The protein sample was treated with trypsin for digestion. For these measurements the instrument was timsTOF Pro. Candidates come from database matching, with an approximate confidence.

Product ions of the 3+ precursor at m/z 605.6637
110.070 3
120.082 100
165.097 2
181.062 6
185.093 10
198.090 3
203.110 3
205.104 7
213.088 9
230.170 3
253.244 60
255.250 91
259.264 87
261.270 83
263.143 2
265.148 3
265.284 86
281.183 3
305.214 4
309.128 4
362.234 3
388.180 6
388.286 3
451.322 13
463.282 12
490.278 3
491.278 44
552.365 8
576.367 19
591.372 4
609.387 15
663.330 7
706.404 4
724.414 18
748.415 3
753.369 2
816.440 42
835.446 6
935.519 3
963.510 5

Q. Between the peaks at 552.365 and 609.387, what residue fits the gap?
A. The interval measures 57.022 and matches glycine (G), residue mass 57.021.

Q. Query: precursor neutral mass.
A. The value is 1813.969 Da, the product of (m/z − 1.00728) and 3.

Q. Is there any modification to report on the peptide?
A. Yes. Present: a TMTpro tag on the N-terminus and a TMTpro tag on K11.

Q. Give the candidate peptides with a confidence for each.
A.
* [TMTpro]-GELPDFQDGTK[TMTpro] - 0.99

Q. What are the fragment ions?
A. F immonium (120.082), b2 (491.278), b5 (816.440), a3 (576.367), y4 (724.414), y3 (609.387), y1 (451.322), a2 (463.282), y2 (552.365), y5-NH3 (835.446), b6 (963.510), y3-H2O (591.372), y4-H2O (706.404), tag ion (305.214), b1 (362.234), a6 (935.519)

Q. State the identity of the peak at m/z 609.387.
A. That's y3 at m/z 609.387, in other words the last 3 residues (GTK), charge 1+.

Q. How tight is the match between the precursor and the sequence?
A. The deviation from the calculated m/z of 605.6642 is -0.8 ppm.

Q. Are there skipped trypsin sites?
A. None were missed.